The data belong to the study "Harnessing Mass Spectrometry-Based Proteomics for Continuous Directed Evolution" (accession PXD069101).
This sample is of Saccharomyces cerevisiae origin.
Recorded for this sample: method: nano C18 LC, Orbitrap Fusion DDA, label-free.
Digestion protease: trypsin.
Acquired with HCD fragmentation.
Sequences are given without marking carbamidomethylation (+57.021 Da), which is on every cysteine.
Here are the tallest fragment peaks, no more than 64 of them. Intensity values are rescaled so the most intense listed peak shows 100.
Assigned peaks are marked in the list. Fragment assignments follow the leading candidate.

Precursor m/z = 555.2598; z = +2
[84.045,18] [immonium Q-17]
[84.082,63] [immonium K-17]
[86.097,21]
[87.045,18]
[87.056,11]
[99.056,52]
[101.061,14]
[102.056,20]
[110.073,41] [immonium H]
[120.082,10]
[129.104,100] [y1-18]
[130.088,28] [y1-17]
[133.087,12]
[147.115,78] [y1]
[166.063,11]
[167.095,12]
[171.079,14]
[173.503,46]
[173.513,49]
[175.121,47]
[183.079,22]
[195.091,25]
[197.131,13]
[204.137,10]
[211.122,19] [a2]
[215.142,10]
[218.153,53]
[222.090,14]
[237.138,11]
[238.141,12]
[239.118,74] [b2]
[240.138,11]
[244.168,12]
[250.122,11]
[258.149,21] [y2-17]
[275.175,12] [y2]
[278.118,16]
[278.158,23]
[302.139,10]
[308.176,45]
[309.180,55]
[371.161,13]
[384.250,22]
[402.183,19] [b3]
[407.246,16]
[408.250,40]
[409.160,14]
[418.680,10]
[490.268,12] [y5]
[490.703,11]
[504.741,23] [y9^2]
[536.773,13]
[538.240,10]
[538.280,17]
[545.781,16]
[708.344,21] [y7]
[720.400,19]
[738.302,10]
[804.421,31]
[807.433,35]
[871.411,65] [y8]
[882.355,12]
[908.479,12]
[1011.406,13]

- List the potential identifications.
    THYMSGGTQK, 99%